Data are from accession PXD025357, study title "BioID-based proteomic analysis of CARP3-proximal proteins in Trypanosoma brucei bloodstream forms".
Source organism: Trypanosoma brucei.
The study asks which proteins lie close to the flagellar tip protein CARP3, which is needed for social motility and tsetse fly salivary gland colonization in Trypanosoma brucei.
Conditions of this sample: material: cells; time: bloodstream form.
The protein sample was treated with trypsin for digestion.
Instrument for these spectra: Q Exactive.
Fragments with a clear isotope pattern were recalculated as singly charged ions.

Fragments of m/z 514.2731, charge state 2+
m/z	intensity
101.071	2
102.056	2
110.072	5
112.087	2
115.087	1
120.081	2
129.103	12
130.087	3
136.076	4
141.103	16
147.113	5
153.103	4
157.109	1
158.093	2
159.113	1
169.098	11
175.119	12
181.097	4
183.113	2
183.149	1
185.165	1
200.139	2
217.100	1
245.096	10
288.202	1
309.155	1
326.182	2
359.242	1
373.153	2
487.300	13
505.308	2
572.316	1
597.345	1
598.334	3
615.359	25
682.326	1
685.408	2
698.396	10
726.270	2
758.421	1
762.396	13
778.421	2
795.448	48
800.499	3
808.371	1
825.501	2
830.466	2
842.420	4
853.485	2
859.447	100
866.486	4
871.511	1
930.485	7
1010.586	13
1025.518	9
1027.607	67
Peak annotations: y1 +R at 175.119 | y2 +L at 288.202 | y3 +A at 359.242 | y5 +GA at 487.300 | y6 +Q at 615.359 | y7 +M[Oxidation] at 762.396 | y8 +P at 859.447 | y9 +A at 930.485 | b2 +PA at 169.098 | y1-H2O at 157.109 | y1-NH3 at 158.093 | y6-NH3 at 598.334 | y7-CH4SO at 698.396 | y8-CH4SO at 795.448 | y8-NH3 at 842.420 | y9-CH4SO at 866.486 | a2 at 141.103 | int. PM[Oxidation]-CO at 217.100 | int. PM[Oxidation] at 245.096 | int. PM[Oxidation]Q at 373.153 | immonium Q at 101.071 | immonium R-NH3 at 112.087
Interpretation: PAPM[Oxidation]QGAALR
Match probability: 99%
Alternative assignments: none close
Modified residues: oxidation on M4; Formula: C43H74N14O13S; Theoretical neutral mass: 1026.5280 Da; Error: +3.5 ppm; Intensity explained: 64%; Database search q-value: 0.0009; Protein's organism: Trypanosoma brucei; Precursor neutral mass: 1026.532 Da; Termini: one end was not made by the enzyme; Order taken from the database: G6-A7